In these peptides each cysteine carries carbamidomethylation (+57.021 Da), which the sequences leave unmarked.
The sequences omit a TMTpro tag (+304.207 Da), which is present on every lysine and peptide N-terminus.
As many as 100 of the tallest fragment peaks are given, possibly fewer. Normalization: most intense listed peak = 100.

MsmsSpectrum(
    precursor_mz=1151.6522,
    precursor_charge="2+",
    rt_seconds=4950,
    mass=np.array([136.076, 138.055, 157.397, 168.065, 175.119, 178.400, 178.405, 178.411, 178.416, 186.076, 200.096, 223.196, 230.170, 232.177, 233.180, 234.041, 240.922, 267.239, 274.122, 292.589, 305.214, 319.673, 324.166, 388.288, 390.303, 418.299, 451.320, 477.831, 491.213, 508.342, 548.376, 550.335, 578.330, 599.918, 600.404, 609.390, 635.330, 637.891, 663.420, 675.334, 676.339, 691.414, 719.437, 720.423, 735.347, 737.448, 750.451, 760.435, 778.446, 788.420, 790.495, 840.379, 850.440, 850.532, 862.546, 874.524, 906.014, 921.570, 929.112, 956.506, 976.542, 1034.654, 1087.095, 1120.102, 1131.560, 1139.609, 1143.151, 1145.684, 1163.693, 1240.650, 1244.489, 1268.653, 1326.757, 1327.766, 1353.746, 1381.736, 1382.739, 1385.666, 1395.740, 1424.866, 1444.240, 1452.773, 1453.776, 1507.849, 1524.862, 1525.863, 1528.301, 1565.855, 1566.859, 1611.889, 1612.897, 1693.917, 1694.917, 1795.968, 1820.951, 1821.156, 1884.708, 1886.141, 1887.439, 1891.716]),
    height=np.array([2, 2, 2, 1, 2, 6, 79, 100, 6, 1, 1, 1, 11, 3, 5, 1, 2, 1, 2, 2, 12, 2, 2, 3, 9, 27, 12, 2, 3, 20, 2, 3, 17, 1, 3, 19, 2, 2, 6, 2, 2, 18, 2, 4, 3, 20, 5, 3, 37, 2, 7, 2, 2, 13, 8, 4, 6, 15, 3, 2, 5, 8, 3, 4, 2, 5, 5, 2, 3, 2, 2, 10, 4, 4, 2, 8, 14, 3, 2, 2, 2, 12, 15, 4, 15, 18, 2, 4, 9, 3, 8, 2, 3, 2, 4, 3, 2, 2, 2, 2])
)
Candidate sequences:
1. LCLSPTYELALQTGK (confidence 0.99)
Share of listed intensity explained: 51%; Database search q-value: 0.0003; Order taken from the database: P5-T6
Peak annotations: y1 at 451.320, y2 at 508.342, y3 at 609.390, y4 at 737.448, y5 at 850.532, y6 at 921.570, y7 at 1034.654, y8 at 1163.693, y9 at 1326.757, y11 at 1524.862, y12 at 1611.889, b1 at 418.299, b2 at 578.330, b3 at 691.414, b4 at 778.446, b6 at 976.542, b7 at 1139.609, b8 at 1268.653, b9 at 1381.736, b10 at 1452.773, b11 at 1565.855, b12 at 1693.917, y4-H2O at 719.437, y4-NH3 at 720.423, y8-H2O at 1145.684, b4-H2O at 760.435, a1 at 390.303, a2 at 550.335, a3 at 663.420, a4 at 750.451, a8 at 1240.650, a9 at 1353.746, internal-CL at 274.122, internal-PTYE at 491.213, internal-PTYELA at 675.334, immonium Y at 136.076, cleaved tag at 305.214, y9 M+1 at 1327.766, b10 M+1 at 1453.776, y11 M+1 at 1525.863, b12 M+1 at 1694.917

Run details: Derived from Homo sapiens. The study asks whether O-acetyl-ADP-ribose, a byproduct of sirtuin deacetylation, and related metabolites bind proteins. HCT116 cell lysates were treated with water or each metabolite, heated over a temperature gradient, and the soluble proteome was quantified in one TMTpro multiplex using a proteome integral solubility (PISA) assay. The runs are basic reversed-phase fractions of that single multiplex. Recorded for this sample: strain: HCT116; material: cell lysate; extract: soluble fraction after 48-58 °C heat gradient; multiplexed treatments: water control, O-acetyl-ADP-ribose, ADP-ribose, nicotinamide, NAD, AMP (1 mM each). The digesting enzyme was trypsin. The spectra come from Orbitrap Fusion Lumos, and fragmentation was by HCD.